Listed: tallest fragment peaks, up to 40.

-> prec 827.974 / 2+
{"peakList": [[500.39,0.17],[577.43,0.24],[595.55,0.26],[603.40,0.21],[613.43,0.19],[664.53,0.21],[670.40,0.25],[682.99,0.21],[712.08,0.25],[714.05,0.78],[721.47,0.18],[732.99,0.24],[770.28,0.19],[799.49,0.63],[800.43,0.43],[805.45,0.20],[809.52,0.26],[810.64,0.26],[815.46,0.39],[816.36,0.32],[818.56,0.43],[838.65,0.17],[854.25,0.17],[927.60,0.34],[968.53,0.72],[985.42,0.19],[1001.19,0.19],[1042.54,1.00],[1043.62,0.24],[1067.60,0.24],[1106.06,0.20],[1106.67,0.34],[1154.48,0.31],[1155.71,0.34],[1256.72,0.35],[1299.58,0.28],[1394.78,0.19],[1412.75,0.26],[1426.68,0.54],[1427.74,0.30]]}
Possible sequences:
#1 TILATIDQPVELVSR, 99%
PTMs: none | Intensity explained: 33% | Bonds covered: 7 of 14
Peak assignments:
603.40 → y5
799.49 → y7
927.60 → y8
1042.54 → y9
1155.71 → y10
1256.72 → y11
664.53 → y12++
500.39 → b5
613.43 → b6
712.08 → y13-H2O++
595.55 → b6-H2O
1043.62 → y9 13C

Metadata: Species in the dataset: Bathymodiolus thermophilus and Bathymodiolus azoricus. The sample: material: gill tissue. Digestion was done with trypsin. Fragment m/z values are accurate only to about 0.5.